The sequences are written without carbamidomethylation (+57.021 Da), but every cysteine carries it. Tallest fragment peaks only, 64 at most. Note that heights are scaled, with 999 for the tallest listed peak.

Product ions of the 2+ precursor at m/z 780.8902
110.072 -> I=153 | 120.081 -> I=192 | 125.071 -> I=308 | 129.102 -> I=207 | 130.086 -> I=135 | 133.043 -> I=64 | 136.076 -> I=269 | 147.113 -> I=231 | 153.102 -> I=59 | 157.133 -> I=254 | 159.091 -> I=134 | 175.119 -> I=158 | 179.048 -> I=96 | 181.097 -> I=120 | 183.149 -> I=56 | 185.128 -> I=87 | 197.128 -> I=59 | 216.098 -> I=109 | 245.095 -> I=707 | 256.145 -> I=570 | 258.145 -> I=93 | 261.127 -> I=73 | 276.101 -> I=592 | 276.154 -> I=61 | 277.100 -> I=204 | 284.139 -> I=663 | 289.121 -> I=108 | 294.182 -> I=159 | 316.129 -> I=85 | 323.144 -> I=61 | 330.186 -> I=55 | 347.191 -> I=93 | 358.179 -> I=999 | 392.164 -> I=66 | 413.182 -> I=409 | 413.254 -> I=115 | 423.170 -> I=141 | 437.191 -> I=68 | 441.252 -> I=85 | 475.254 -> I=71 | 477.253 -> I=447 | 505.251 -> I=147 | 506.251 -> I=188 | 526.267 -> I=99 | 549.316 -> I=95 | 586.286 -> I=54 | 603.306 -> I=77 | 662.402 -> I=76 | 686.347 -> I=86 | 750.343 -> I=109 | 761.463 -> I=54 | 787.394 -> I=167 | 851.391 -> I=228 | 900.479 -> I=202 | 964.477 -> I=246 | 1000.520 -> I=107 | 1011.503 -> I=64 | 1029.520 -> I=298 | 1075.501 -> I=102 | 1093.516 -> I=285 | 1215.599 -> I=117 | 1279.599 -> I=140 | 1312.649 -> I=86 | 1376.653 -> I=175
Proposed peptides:
  ALPWELTM[Oxidation]QQAEK [99%]
Chemical formula: C69H109N17O22S
Error: +0.3 ppm
Matched intensity: 36%
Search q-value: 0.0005
Source protein: Squamous cell carcinoma antigen recognized by T-cells 3 isoform X1 (LOC118274645, A0A9R0DCK6)
Residues the ladder does not order: A1-L2
Ion assignments: 129.10 y1-H2O; 130.09 y1-NH3; 147.11 y1; 157.13 a2; 159.09 imm W; 185.13 b2; 258.15 y2-H2O; 276.15 y2; 347.19 y3; 413.18 int PWE; 475.25 y4; 526.27 int LPWE; 586.29 y5-NH3; 603.31 y5; 686.35 y6-CH4SO; 750.34 y6; 787.39 y7-CH4SO; 851.39 y7; 900.48 y8-CH4SO; 964.48 y8; 1029.52 y9-CH4SO; 1075.50 y9-H2O; 1093.52 y9; 1215.60 y10-CH4SO; 1279.60 y10; 1312.65 y11-CH4SO; 1376.65 y11

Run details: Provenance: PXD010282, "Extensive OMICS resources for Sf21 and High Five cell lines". Species listed for the study: Spodoptera frugiperda and Trichoplusia ni. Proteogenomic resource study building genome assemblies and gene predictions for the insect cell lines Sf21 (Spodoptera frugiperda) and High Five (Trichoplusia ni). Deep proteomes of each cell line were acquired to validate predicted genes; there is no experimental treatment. Sample details: strain: Sf21; material: cells; extract: tryptic peptides, high pH reversed-phase prefractionated; method: MaxQuant Andromeda peak list, HCD FTMS. The protease used was trypsin. Multiply charged fragments may be listed at their singly charged m/z, since the data were charge-deconvoluted.